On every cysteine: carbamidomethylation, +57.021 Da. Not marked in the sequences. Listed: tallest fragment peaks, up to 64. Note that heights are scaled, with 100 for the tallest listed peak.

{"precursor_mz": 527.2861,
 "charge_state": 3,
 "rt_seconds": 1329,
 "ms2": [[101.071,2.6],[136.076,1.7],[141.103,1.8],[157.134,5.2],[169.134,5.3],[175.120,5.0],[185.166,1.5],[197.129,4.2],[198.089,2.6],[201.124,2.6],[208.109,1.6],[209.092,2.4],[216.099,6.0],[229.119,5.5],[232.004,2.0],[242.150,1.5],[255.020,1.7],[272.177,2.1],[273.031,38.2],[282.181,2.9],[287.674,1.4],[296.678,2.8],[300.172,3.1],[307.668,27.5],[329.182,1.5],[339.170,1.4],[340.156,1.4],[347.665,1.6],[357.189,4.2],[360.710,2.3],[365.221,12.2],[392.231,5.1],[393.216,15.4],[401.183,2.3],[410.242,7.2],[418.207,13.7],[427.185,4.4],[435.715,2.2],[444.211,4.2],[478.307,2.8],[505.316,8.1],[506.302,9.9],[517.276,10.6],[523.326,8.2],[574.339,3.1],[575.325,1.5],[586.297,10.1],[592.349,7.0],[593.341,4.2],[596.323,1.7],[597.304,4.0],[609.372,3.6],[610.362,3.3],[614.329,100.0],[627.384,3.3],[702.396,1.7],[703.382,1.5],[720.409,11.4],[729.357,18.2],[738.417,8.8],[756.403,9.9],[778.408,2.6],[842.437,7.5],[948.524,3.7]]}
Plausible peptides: {"QPAIISQLDPVNER": "firm"}
Modifications: none
Error: -0.1 ppm
Order not shown by the fragments: Q1-I4, N12-E13
Annotation:
| m/z | ion |
|---|---|
| 101.071 | a1 |
| 169.134 | internal PV-CO |
| 175.120 | y1 |
| 197.129 | internal PV |
| 198.089 | internal SQ-H2O |
| 201.124 | internal IS |
| 208.109 | b2-H2O |
| 209.092 | b2-NH3 |
| 216.099 | internal SQ |
| 229.119 | internal LD |
| 242.150 | internal QL |
| 282.181 | internal PAI |
| 307.668 | y5²⁺ |
| 329.182 | internal ISQ |
| 392.231 | b4-H2O |
| 393.216 | b4-NH3 |
| 401.183 | y3-NH3 |
| 410.242 | b4 |
| 418.207 | y3 |
| 444.211 | internal SQLD |
| 505.316 | b5-H2O |
| 506.302 | b5-NH3 |
| 517.276 | y4 |
| 523.326 | b5 |
| 592.349 | b6-H2O |
| 596.323 | y5-H2O |
| 597.304 | y5-NH3 |
| 610.362 | b6 |
| 614.329 | y5 |
| 720.409 | b7-H2O |
| 729.357 | y6 |
| 738.417 | b7 |
| 842.437 | y7 |
| 948.524 | b9-H2O |

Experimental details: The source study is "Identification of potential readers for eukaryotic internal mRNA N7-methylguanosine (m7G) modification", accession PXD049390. This sample is of Homo sapiens origin. The sample: strain: HepG2; material: cell lysate; extract: biotinylated RNA probe streptavidin pull-down; fraction: gel band 03. Protein cleavage by trypsin. The measurements were made on Orbitrap Fusion Lumos.